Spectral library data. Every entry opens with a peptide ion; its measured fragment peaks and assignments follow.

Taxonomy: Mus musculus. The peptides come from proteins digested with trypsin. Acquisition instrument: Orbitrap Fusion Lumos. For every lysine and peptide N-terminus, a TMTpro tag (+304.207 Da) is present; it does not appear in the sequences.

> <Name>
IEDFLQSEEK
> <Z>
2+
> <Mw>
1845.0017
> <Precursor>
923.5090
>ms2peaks
110.071 27
120.081 12 <imm. F>
230.170 58
232.177 17
285.623 12
305.215 73 <tag ion>
323.225 15
379.563 11
388.289 20
390.304 31 <a1>
418.299 71 <b1>
442.274 15
451.320 100 <y1>
452.285 13
565.366 18
580.364 21 <y2>
590.385 12
634.339 12
635.440 15
662.369 83 <b3>
709.406 17 <y3>
796.435 39 <y4>
809.439 39 <b4>
824.550 15
895.529 17
907.466 16 <y5-NH3>
970.385 12
1037.574 17 <y6>
1050.580 29 <b6>
1121.622 12
1138.612 11
1185.646 22
1267.663 15
1396.696 15
1668.860 12
1685.878 27
1686.868 73
1689.878 44
1693.912 16
1829.011 30
Estimated confidence: near certain

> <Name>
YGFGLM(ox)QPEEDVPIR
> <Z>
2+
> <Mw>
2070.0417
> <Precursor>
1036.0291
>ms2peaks
138.055 7
175.119 16 <y1>
183.149 4
230.170 11
305.214 12 <tag ion>
368.229 18 <y3-NH3>
385.256 26 <y3>
440.283 19 <a1>
451.319 4
468.277 25 <b1>
471.172 8 <internal PEED>
484.324 100 <y4>
525.299 10 <b2>
599.350 12 <y5>
644.372 13 <a3>
672.368 10 <b3>
728.392 11 <y6>
814.480 10 <a5>
842.472 14 <b5>
925.506 7 <b6-CH4SO>
942.539 6
952.470 10
954.488 23 <y8>
989.507 5 <b6>
1053.569 12 <b7-CH4SO>
1065.526 6 <y9-NH3>
1082.546 6 <y9>
1117.565 6 <b7>
1165.581 12 <y10-CH4SO>
1335.686 12 <y12-CH4SO>
1482.749 4 <y13-CH4SO>
1523.727 8 <b11-CH4SO>
1539.779 16 <y14-CH4SO>
1702.851 5
1828.897 4
1845.909 17
1910.910 5
1914.916 4
1936.969 4
2007.052 39
Estimated confidence: near certain

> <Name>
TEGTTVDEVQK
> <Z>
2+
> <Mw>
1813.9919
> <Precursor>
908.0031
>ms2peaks
230.169 59
232.176 13
305.213 45 <tag ion>
388.286 17
406.261 48 <b1>
451.318 94 <y1>
535.303 45 <b2>
562.351 18 <y2-NH3>
579.377 78 <y2>
592.323 16 <b3>
665.376 10 <a4>
678.445 36 <y3>
693.371 34 <b4>
776.409 12 <b5-H2O>
789.477 12 <y4-H2O>
794.419 40 <b5>
807.486 69 <y4>
828.261 11
865.490 9 <a6>
875.475 15 <b6-H2O>
890.477 30
893.487 36 <b6>
922.513 51 <y5>
1008.513 100 <b7>
1021.581 21 <y6>
1122.627 22 <y7>
1137.555 78 <b8>
1208.624 11 <a9>
1223.675 9 <y8>
1236.624 56 <b9>
1280.696 30 <y9>
1364.681 35 <b10>
1382.695 10
1409.740 19 <y10>
1510.788 21
1585.832 22
1636.841 16
1653.854 43
1654.858 91
1796.985 30
Estimated confidence: near certain

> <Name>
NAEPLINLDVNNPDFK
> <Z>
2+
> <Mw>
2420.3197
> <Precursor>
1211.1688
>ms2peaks
178.303 10
183.148 5 <internal PL-CO>
211.145 7 <internal PL>
228.134 5 <internal IN>
230.170 14
233.179 11
305.214 20 <tag ion>
331.670 6
388.287 11
418.008 6
419.257 33 <b1>
451.319 43 <y1>
462.299 10 <a2>
490.294 33 <b2>
576.879 6
591.341 26 <a3>
598.387 53 <y2>
619.337 100 <b3>
666.381 8 <internal PLINLD>
716.388 16 <b4>
801.476 11 <a5>
810.466 84 <y4>
829.472 35 <b5>
912.817 6
924.508 16 <y5>
942.557 18 <b6>
1022.522 7
1038.547 13 <y6>
1056.603 16 <b7>
1137.615 11 <y7>
1252.648 7 <y8>
1285.711 18
1383.777 7 <b10>
1480.781 14 <b11-NH3>
1498.813 6
1612.861 11
1623.516 6
1740.573 7
1803.985 7
2405.310 9
Estimated confidence: near certain

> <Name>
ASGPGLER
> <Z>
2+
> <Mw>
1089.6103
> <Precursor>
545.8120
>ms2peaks
112.087 2 <imm. R-NH3>
158.092 4 <y1-NH3>
175.119 37 <y1>
230.170 8
259.140 2
269.124 3
287.134 4 <y2-NH3>
305.214 4 <tag ion>
348.256 3 <a1>
376.251 8 <b1>
397.208 2 <internal PGLE>
431.224 5
463.283 5 <b2>
481.309 9
497.249 2
513.288 13
520.305 13 <b3>
554.293 5 <y5-NH3>
571.319 4 <y5>
611.314 4 <y6-NH3>
628.340 5 <y6>
674.378 29 <b5>
697.294 2
715.373 9 <y7>
759.467 6 <a6>
786.410 2
787.461 9 <b6>
852.432 2
858.441 3
861.453 7
864.434 2
865.435 16
912.458 7
916.487 9
929.479 38
955.534 7
958.476 4
982.548 4
1026.571 100
1072.607 4
Estimated confidence: near certain

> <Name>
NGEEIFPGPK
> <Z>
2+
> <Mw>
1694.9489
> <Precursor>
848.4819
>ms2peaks
114.837 4
117.598 4
135.290 5
138.626 6
157.963 6
167.303 5
175.119 6
178.308 8
211.235 5
216.085 5
224.923 5
230.169 21
233.180 8
305.214 26 <tag ion>
306.279 5
352.404 6
357.592 6
388.286 7
398.243 5
404.285 6
419.256 12 <b1>
451.320 15 <y1>
548.372 44 <y2>
605.325 16 <b3>
605.393 18 <y3>
702.380 5
702.447 100 <y4>
706.367 7 <a4>
734.362 58 <b4>
819.453 7
966.521 8 <a6>
992.514 10
994.516 32 <b6>
1023.197 8
1149.599 10
1477.982 7
1535.818 11
1539.835 15
Estimated confidence: near certain